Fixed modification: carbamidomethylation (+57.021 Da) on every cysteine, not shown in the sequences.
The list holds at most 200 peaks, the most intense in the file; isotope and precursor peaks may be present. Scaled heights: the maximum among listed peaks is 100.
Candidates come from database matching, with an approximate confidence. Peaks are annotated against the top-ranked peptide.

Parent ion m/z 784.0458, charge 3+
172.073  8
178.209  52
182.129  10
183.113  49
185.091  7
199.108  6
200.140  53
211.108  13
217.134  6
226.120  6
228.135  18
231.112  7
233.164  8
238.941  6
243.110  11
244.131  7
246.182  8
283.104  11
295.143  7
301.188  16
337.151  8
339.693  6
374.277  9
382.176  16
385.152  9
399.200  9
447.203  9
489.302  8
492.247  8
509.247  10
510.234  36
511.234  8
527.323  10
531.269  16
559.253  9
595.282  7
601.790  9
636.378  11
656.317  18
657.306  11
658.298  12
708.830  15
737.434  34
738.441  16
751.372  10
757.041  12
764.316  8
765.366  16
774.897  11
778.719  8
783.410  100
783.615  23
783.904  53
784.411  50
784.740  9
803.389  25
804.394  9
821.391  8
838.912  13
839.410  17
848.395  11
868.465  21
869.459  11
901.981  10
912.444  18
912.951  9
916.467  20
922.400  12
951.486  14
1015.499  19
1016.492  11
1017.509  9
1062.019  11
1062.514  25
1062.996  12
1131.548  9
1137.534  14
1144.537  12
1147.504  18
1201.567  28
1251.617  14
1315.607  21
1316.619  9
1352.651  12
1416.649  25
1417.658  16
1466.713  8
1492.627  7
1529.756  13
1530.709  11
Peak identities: 246.182 y2, 374.277 y3, 489.302 y4, 636.378 y5, 737.434 y6, 868.465 y7, 1015.499 y8, 1144.537 y9, 1201.567 y10, 1315.607 y11, 658.298 y11^2, 1416.649 y12, 708.830 y12^2, 1529.756 y13, 765.366 y13^2, 838.912 y14^2, 912.444 y15^2, 1062.019 y18^2, 228.135 b2, 399.200 b4, 821.391 b7, 1352.651 y12-CH4SO, 211.108 b2-NH3, 382.176 b4-NH3, 509.247 b5-H2O, 510.234 b5-NH3, 656.317 b6-H2O, 657.306 b6-NH3, 803.389 b7-H2O, 916.467 b8-H2O, 1017.509 b9-H2O, 1131.548 b10-H2O, 200.140 a2, 172.073 internal GN, 243.110 internal NQ, 244.131 internal DK, 295.143 internal FF, 447.203 internal GNQF, 492.247 internal TFDK, 511.234 b5-NH3 13C, 738.441 y6 13C, 804.394 b7-H2O 13C, 839.410 y14^2 13C, 912.951 y15^2 13C, 1062.514 y18^2 13C, 1316.619 y11 13C, 1417.658 y12 13C
Candidate peptides:
#1 QVGNQFFLTNGEM[Oxidation]MTFDKVK | probable
#2 QVGNQFFLTNGEMM[Oxidation]TFDKVK | unlikely
Localization is not certain.
PTMs: oxidation on M13
Formula: C104H160N26O32S2
Calculated monoisotopic mass: 2349.1133 Da
Intensity explained: 51%
Protein match: Mannose-binding protein C (EGK_19851, G7N2G0)
Protein positions: 133-152
Residues the ladder does not order: Q1-V2, G3-N4, V19-K20

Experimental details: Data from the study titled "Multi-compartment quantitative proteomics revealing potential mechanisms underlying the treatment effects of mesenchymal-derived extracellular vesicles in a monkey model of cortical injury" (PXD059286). Source species: Macaca mulatta. Sample details: material: depleted plasma; health: cortical injury of primary motor cortex; time: 14 days after injury (before second infusion). Proteins were proteolysed with trypsin. MS2 spectra: HCD, acquired on Orbitrap Fusion Lumos.